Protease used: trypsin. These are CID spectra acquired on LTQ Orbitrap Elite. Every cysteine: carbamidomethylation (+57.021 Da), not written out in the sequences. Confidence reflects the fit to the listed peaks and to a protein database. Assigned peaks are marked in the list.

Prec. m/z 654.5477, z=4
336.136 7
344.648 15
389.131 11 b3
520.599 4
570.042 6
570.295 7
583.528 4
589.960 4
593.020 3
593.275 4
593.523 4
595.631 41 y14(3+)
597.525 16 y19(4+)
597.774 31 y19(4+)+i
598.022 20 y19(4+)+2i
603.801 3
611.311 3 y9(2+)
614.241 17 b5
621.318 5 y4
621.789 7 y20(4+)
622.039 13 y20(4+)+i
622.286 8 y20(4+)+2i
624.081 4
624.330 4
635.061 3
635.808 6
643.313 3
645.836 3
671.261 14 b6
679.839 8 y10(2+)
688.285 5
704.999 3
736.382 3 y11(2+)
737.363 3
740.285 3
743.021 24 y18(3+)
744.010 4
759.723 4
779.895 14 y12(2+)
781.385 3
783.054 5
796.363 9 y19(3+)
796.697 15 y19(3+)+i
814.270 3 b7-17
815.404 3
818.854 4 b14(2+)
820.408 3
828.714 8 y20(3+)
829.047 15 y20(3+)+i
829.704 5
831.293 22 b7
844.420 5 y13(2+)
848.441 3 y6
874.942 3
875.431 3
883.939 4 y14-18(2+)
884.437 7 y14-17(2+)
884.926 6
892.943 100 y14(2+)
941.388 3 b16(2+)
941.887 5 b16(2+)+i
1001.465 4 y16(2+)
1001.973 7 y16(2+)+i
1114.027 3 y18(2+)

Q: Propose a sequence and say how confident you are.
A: MPCPQGCPESLHELMNLCWKK - secure